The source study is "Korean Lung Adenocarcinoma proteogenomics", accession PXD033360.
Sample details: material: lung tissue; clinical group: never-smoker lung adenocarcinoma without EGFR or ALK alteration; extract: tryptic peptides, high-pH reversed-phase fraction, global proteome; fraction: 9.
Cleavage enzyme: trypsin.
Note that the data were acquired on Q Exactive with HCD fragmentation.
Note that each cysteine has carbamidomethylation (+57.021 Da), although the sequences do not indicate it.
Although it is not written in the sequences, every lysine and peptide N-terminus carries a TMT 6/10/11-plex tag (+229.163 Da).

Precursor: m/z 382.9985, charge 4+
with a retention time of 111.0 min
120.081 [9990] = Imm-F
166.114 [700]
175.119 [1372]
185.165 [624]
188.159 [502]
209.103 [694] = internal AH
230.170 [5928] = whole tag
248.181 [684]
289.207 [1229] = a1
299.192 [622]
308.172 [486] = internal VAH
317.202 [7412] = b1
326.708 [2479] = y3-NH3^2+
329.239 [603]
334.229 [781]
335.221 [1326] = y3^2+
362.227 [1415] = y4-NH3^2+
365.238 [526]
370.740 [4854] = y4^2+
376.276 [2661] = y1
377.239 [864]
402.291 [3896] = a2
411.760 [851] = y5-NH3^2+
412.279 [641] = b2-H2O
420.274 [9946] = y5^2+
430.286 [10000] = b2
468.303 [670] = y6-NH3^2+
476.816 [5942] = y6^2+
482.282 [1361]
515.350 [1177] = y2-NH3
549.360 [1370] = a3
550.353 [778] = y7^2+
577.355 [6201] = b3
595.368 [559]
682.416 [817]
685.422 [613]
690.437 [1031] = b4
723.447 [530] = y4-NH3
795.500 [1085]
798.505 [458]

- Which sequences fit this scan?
  SIFLVAHRK (0.99)

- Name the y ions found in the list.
  y1, y3, y4, y5, y6 and y7.

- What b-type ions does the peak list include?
  b1, b2, b3 and b4.

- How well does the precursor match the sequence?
  The computed m/z is 382.9987; the error is therefore -0.4 ppm.

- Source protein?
  Signal peptidase complex subunit 2 (SPCS2, Q15005), residues 138 to 146.